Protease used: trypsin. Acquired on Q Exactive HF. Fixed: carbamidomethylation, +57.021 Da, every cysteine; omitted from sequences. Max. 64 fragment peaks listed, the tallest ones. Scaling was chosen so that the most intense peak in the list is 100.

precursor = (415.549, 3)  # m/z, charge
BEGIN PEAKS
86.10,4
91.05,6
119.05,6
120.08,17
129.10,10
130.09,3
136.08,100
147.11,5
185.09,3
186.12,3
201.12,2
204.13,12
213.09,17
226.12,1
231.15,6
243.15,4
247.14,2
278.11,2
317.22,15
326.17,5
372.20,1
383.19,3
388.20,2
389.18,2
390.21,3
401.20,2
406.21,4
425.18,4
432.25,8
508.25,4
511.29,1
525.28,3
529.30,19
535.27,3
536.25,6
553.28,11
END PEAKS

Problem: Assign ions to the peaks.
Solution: 136.08 -> imm Y, 529.30 -> y5, 120.08 -> imm F, 213.09 -> PD internal, 317.22 -> y3, 204.13 -> y2, 553.28 -> b4, 129.10 -> y1-H2O, 432.25 -> y4, 536.25 -> b4-NH3, 147.11 -> y1, 326.17 -> PDL internal, 425.18 -> NYF internal, 86.10 -> imm L/I, 406.21 -> b3, 243.15 -> b2, 186.12 -> y2-H2O, 185.09 -> PD-CO internal, 525.28 -> a4, 535.27 -> b4-H2O, 130.09 -> y1-NH3, 383.19 -> PDLG internal, 388.20 -> b3-H2O, 389.18 -> b3-NH3, 278.11 -> NY internal, 226.12 -> b2-NH3, 511.29 -> y5-H2O

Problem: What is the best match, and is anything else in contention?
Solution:
1. KNYFYPDLGK, 0.99

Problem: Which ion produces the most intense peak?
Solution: m/z 136.08, ion imm Y, the immonium ion of tyrosine.

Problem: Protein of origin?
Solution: Aspartyl/glutamyl-tRNA(Asn/Gln) amidotransferase subunit B (gatB, A0A2T7WN55, Microbacterium testaceum), residues 97 to 106 (shared; other genes: 1).